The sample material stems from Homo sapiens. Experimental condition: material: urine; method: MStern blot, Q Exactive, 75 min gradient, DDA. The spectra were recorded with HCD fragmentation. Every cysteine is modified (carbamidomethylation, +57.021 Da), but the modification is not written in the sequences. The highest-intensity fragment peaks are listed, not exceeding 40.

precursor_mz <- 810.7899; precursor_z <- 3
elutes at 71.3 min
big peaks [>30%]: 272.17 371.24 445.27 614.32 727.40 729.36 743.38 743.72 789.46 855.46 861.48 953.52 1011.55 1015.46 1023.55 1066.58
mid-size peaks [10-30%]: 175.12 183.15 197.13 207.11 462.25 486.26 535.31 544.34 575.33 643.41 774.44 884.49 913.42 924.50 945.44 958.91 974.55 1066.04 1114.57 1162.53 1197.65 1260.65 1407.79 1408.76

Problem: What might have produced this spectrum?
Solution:
1) FSPSVVHLGVPLSVGVQLQDVPR | 99%

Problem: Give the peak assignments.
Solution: 175.12 is y1, 197.13 is int VP, 207.11 is a2, 272.17 is y2, 371.24 is y3, 486.26 is y4, 614.32 is y5, 727.40 is y6, 855.46 is y7, 1011.55 is y9, 1023.55 is b10, 1197.65 is y11, 1407.79 is y13

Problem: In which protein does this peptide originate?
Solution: Complement C4-A (C4A, P0C0L4), residues 26 to 48; the same sequence is also encoded elsewhere (other genes: 1).

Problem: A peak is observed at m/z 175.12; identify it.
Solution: m/z 175.12 is due to y1, that is, the last residue (R), charge 1+.

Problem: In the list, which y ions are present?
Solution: y1, y2, y3, y4, y5, y6, y7, y9, y11 and y13.

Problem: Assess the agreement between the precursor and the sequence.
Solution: The deviation from the calculated m/z of 810.7883 is +2.0 ppm.